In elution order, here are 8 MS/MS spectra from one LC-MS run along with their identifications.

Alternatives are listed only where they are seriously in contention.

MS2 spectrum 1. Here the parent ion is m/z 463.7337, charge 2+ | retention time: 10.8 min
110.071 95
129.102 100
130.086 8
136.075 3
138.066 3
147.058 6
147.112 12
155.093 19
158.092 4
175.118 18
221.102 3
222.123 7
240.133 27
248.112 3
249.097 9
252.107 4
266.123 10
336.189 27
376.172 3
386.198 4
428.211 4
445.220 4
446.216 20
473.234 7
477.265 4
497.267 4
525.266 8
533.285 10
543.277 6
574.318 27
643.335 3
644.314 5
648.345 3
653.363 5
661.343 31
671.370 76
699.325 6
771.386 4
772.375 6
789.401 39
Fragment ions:
175.12  y1 +R
533.29  y4 +AC[+71.0371]L
661.34  y5 +Q
789.40  y6 +Q
266.12  b2 +HQ
158.09  y1-NH3
445.22  y3-NH3
644.31  y5-NH3
772.38  y6-NH3
248.11  b2-H2O
249.10  b2-NH3
376.17  b3-H2O
110.07  immonium H
First choice: HQQAC[+71.0371]LR, very likely
Measured neutral mass: 925.453 Da

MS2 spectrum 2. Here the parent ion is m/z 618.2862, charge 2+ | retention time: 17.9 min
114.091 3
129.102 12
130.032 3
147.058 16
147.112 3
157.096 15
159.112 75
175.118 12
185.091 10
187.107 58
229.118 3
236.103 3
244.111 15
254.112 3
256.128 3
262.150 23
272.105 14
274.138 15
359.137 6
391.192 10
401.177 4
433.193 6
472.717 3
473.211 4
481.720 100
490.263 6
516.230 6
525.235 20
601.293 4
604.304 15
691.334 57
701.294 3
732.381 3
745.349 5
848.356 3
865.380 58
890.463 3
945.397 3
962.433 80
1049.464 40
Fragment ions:
175.12  y1 +R
262.15  y2 +S
391.19  y3 +E
490.26  y4 +V
604.30  y5 +N
691.33  y6 +S
865.38  y7 +C[+71.0371]
433.19  y7^2
962.43  y8 +P
481.72  y8^2
1049.46  y9 +S
525.24  y9^2
187.11  b2 +SV
274.14  b3 +S
848.36  y7-NH3
945.40  y8-NH3
472.72  y8-H2O^2
473.21  y8-NH3^2
516.23  y9-H2O^2
256.13  b3-H2O
159.11  a2
157.10  SP-CO internal
185.09  SP internal
229.12  VE internal
244.11  PC[+71.0371]-CO internal
272.11  PC[+71.0371] internal
359.14  SPC[+71.0371] internal
701.29  PC[+71.0371]SNVE internal
First choice: SVSPC[+71.0371]SNVESR, very likely
Measured neutral mass: 1234.558 Da

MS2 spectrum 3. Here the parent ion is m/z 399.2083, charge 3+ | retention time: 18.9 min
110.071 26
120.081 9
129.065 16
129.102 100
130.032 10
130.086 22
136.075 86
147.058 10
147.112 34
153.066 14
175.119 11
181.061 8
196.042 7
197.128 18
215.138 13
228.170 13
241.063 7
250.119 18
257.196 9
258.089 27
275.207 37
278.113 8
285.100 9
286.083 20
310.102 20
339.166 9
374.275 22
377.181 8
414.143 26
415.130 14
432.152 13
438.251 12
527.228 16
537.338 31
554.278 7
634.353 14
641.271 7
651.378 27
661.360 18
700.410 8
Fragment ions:
147.11  y1 +K
275.21  y2 +K
374.28  y3 +V
537.34  y4 +Y
651.38  y5 +N
432.15  b3 +QC[+71.0371]E
129.10  y1-H2O
130.09  y1-NH3
257.20  y2-H2O
634.35  y5-NH3
438.25  y7-H2O^2
285.10  b2-H2O
286.08  b2-NH3
414.14  b3-H2O
415.13  b3-NH3
527.23  b4-H2O
641.27  b5-H2O
228.17  VK internal
250.12  NY-CO internal
278.11  NY internal
377.18  NYV internal
136.08  immonium Y
First choice: QC[+71.0371]EINYVKK, very likely
Measured neutral mass: 1194.603 Da

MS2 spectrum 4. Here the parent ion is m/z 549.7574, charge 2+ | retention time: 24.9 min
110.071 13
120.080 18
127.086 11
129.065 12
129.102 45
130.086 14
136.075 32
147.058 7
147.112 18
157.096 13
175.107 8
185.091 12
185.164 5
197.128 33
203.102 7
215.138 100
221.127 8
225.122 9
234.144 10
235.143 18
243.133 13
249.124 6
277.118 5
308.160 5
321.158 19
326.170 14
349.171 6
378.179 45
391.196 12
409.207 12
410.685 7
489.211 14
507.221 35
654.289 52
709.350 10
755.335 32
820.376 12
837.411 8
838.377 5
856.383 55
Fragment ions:
147.11  y1 +K
321.16  y2 +C[+71.0371]
378.18  y3 +G
507.22  y4 +E
654.29  y5 +F
755.34  y6 +T
856.38  y7 +T
243.13  b2 +EI
129.10  y1-H2O
130.09  y1-NH3
489.21  y4-H2O
838.38  y7-H2O
225.12  b2-H2O
326.17  b3-H2O
215.14  a2
175.11  TT-CO internal
185.09  TT-H2O internal
203.10  TT internal
221.13  TF-CO internal
249.12  TF internal
277.12  FE internal
120.08  immonium F
First choice: EITTFEGC[+71.0371]K, very likely
Measured neutral mass: 1097.500 Da

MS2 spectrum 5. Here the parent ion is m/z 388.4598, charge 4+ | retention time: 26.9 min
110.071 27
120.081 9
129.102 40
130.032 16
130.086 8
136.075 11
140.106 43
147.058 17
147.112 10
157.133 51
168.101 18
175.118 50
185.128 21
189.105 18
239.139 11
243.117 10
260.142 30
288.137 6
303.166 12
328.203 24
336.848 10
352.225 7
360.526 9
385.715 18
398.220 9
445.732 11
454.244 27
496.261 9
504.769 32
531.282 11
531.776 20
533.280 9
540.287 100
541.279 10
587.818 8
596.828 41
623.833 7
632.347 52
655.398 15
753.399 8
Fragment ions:
175.12  y1 +R
655.40  y5
328.20  y5^2
385.72  y6^2 +D
454.24  y7^2 +H
303.17  y7^3
504.77  y8^2 +T
336.85  y8^3
540.29  y9^2 +A
360.53  y9^3
596.83  y10^2 +L
398.22  y10^3
632.35  y11^2 +A
288.14  b2 +C[+71.0371]L
753.40  y6-NH3
445.73  y7-NH3^2
531.28  y9-H2O^2
531.78  y9-NH3^2
587.82  y10-H2O^2
623.83  y11-NH3^2
147.06  a1
260.14  a2
157.13  LA-CO internal
185.13  LA internal
110.07  immonium H
First choice: C[+71.0371]LALATHDNPLRR, very likely
Measured neutral mass: 1549.810 Da

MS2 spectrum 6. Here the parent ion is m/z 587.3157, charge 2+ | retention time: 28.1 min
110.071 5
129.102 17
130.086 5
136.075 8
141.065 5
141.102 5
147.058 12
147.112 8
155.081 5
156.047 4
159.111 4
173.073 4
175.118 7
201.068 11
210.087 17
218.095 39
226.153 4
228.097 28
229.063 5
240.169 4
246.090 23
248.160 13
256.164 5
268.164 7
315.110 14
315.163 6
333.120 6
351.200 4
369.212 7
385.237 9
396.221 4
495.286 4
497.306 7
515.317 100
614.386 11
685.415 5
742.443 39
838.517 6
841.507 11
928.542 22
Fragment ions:
147.11  y1 +K
248.16  y2 +T
515.32  y5 +PGI
614.39  y6 +V
685.42  y7 +A
742.44  y8 +G
841.51  y9 +V
928.54  y10 +S
246.09  b2 +AC[+71.0371]
333.12  b3 +S
129.10  y1-H2O
130.09  y1-NH3
497.31  y5-H2O
315.11  b3-H2O
218.10  a2
155.08  PG internal
268.16  AVP internal
315.16  SVGA internal
369.21  PGIT internal
First choice: AC[+71.0371]SVGAVPGITK, very likely
Measured neutral mass: 1172.617 Da

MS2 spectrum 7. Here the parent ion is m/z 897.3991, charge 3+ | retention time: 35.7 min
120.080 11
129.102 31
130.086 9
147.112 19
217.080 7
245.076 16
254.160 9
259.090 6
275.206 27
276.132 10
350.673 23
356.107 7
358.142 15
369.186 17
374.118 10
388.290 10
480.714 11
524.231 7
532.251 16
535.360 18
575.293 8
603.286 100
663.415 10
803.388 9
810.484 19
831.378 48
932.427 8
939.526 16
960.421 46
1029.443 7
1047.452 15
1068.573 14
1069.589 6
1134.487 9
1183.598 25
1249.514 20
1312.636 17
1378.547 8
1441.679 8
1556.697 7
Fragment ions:
147.11  y1 +K
275.21  y2 +K
388.29  y3 +I
535.36  y4 +F
663.42  y5 +Q
810.48  y6 +F
939.53  y7 +E
1068.57  y8 +E
1183.60  y9 +D
1312.64  y10 +E
1441.68  y11 +E
1556.70  y12 +D
254.16  b2 +RP
369.19  b3 +D
532.25  b4 +Y
603.29  b5 +A
350.67  b6^2 +P
831.38  b7 +M
960.42  b8 +E
480.71  b8^2
1047.45  b9 +S
524.23  b9^2
1134.49  b10 +S
1249.51  b11 +D
1378.55  b12 +E
129.10  y1-H2O
130.09  y1-NH3
1029.44  b9-H2O
575.29  a5
803.39  a7
932.43  a8
217.08  ES internal
245.08  DE internal
259.09  EE internal
276.13  FQ internal
356.11  DEE-H2O internal
358.14  PME internal
374.12  DEE internal
120.08  immonium F
First choice: RPDYAPMESSDEEDEEFQFIKK, near certain
Formula: C117H172N28O43S
Precursor mass error: -3.7 ppm
Measured neutral mass: 2689.175 Da
Stretches of unproven order: R1-P2

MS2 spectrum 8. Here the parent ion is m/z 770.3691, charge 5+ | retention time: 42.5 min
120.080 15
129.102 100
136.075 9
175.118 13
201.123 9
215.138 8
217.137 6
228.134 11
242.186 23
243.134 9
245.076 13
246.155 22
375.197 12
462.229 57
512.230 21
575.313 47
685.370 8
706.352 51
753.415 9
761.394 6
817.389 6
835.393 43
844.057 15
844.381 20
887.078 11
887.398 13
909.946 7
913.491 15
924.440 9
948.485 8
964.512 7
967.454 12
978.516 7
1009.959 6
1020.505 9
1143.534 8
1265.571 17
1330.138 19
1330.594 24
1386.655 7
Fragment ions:
175.12  y1 +R
246.16  y2 +A
375.20  y3 +E
462.23  y4 +S
575.31  y5 +L
706.35  y6 +M
835.39  y7 +E
948.49  y8 +L
242.19  b2 +LK
753.42  b7
964.51  b9 +PN
978.52  b18^2
924.44  b25^3
967.45  b26^3 +E
817.39  y7-H2O
201.12  LS internal
215.14  EI-CO internal
243.13  EI internal
245.08  DE internal
512.23  PGEID internal
First choice: LKPGEIDPNPETKPARPDPIDMDEDELEMLSEAR, very likely
Formula: C163H263N43O60S2
Precursor mass error: -5.2 ppm
Measured neutral mass: 3846.809 Da
Stretches of unproven order: L1-K2, P3-D7, P8-N9, P10-D18, P19-D25

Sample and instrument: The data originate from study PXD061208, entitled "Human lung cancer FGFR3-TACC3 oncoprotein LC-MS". The sample originates from Homo sapiens. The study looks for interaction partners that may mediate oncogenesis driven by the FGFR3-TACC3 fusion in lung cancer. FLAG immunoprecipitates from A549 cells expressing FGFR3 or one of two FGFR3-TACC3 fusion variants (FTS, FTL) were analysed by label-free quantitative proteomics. RIPA lysis, anti-FLAG M2 bead immunoprecipitation, FASP trypsin digestion; nanoLC (C18, 60 min gradient) on Orbitrap Exploris 480 with FAIMS (-40/-60 V), DDA HCD, label-free. The sample: strain: A549; material: cell lysate immunoprecipitate; genotype: FGFR3 overexpression; extract: anti-FLAG immunoprecipitation. Proteolysis was carried out with trypsin. Acquired on Orbitrap Exploris 480 with HCD.